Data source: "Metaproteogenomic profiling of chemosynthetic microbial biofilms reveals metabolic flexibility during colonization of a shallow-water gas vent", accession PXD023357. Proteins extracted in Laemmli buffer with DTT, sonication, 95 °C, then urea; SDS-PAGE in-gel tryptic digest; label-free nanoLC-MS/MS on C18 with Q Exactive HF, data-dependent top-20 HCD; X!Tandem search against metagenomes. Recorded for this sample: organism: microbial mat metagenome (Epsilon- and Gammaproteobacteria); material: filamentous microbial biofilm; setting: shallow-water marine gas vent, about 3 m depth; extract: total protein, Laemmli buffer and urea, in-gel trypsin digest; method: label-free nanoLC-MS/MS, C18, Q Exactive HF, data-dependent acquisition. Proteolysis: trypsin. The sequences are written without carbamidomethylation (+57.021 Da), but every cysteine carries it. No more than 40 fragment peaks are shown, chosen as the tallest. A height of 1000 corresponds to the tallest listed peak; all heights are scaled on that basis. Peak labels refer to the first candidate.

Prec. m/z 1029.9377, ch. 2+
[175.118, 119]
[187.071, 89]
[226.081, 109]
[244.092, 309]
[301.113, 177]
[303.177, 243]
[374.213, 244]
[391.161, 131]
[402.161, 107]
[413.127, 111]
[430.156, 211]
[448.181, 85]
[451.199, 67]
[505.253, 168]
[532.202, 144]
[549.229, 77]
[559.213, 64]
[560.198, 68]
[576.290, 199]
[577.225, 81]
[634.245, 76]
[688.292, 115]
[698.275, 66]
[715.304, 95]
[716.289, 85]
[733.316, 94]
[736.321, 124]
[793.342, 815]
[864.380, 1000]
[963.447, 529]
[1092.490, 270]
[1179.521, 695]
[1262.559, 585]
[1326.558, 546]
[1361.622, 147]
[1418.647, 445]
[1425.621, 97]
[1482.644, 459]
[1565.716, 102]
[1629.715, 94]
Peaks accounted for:
175.118 → y1
187.071 → b2
226.081 → int. EN-H2O
244.092 → int. EN
301.113 → b3
303.177 → y3
374.213 → y4
391.161 → int. NEF
402.161 → a4
413.127 → b4-NH3
430.156 → b4
448.181 → int. NEFG
451.199 → int. FGVM[+15.9949]
505.253 → y5
549.229 → a5
559.213 → b5-H2O
560.198 → b5-NH3
576.290 → y6
577.225 → b5
634.245 → b6
715.304 → b7-H2O
716.289 → b7-NH3
733.316 → b7
736.321 → y7
793.342 → y8
864.380 → y9
963.447 → y10
1092.490 → y11
1179.521 → y12
1262.559 → y13-CH4SO
1326.558 → y13
1361.622 → y14-CH4SO
1418.647 → y15-CH4SO
1425.621 → y14
1482.644 → y15
1565.716 → y16-CH4SO
1629.715 → y16
Proposed peptide: GENEFGVM[+15.9949]SEVAGCAMAGAR (very high, 99%)
Modifications: oxidation on M8
Elemental formula: C82H131N25O31S3
Calculated monoisotopic mass: 2057.8605 Da
Error: +0.2 ppm
Bond coverage: 17 of 19
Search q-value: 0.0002
Precursor neutral mass: 2057.861 Da
Residues whose order the peaks leave open: G1-E2, G18-A19